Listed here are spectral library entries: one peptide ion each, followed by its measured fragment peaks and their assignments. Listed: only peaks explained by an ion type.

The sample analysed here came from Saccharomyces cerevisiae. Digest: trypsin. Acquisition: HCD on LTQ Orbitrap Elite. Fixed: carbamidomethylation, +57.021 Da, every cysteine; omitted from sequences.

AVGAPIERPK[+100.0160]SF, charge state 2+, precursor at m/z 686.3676
143.118|9 (a2)
171.113|9 (b2)
183.150|1 (int. PI-CO)
211.145|1 (int. PI)
228.134|37 (b3)
253.118|3 (y2)
271.176|18 (a4)
299.171|23 (b4)
340.189|1 (int. PIE)
396.224|1 (b5)
411.226|1 (int. APIE)
528.278|2 (y8-H2O^2)
537.285|48 (y8^2)
572.802|5 (y9^2)
578.284|3 (y4)
601.315|2 (y10^2)
650.848|1 (y11^2)
677.357|2 (precursor-H2O^2)
734.383|4 (y5)
794.449|3 (b8)
821.454|2 (int. PIERPK[+100.0160])
863.426|7 (y6)
976.506|5 (y7)
1073.562|100 (y8)
1119.609|2 (b10)
1144.597|3 (y9)
1201.623|23 (y10)
ID confidence: 0.90

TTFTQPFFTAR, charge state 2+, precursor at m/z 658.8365
120.081|12 (imm. F)
175.107|8 (a2)
185.092|10 (b2-H2O)
203.103|15 (b2)
332.161|16 (b3-H2O)
347.204|7 (y3)
359.172|10 (int. FTQ-H2O)
377.182|7 (int. FTQ)
433.210|8 (b4-H2O)
451.223|9 (b4)
561.269|7 (b5-H2O)
599.311|8 (y10-H2O^2)
599.801|4 (y10-NH3^2)
649.832|7 (precursor-H2O^2)
738.395|100 (y6)
866.450|25 (y7)
967.503|37 (y8)
1114.572|28 (y9)
ID confidence: 0.99